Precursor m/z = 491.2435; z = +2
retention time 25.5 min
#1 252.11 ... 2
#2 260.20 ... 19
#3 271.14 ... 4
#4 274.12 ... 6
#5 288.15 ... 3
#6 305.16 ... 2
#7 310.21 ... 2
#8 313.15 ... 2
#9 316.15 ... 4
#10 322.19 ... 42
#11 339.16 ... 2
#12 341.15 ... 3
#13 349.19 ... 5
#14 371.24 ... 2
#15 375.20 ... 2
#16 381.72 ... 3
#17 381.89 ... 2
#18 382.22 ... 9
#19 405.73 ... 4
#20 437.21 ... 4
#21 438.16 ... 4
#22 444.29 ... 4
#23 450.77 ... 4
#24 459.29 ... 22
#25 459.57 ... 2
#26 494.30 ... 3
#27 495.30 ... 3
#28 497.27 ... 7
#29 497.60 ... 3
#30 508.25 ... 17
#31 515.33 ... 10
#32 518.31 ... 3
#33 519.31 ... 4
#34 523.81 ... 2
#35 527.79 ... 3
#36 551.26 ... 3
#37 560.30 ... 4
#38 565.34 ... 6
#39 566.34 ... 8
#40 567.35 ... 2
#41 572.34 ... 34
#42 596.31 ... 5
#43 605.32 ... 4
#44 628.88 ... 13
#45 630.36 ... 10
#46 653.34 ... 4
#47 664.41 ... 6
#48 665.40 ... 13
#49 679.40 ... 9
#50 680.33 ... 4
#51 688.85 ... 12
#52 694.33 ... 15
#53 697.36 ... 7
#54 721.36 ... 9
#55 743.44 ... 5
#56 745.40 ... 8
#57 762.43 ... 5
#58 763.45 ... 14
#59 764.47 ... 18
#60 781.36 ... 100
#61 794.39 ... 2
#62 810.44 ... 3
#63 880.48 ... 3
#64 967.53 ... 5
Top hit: TVSWADFR (0.99)
Monoisotopic mass: 980.4716 Da
Precursor mass error: +0.9 ppm
Matched intensity: 34%
Cleavages seen: 5 of 7
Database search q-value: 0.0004
Protein: Protein translocase subunit SecA (secA, Q1D1H8)
Position in protein: 704-711
Observed mass: 980.472 Da
Interpreted peaks:
  781.36 y6
  322.19 y2
  508.25 y4
  694.33 y5
  437.21 y3
  288.15 b3
  305.16 y2-NH3
  339.16 y5-NH3 2+
Another precursor seems to contribute: NFLVIANHSSHLDAGLVR, charge 4, m/z 491.52; its peaks: b3 375.20, y4 444.29, y5 515.33, y6 630.36, y7 743.44, y9 967.53

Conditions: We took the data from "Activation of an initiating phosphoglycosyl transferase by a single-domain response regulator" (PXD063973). The sample was sourced from Myxococcus xanthus DK 1622. The sample: strain: DK1622 background; material: cells. The enzyme used for digestion was trypsin. Peptides were fragmented with HCD and the spectra were recorded on Orbitrap Exploris 480.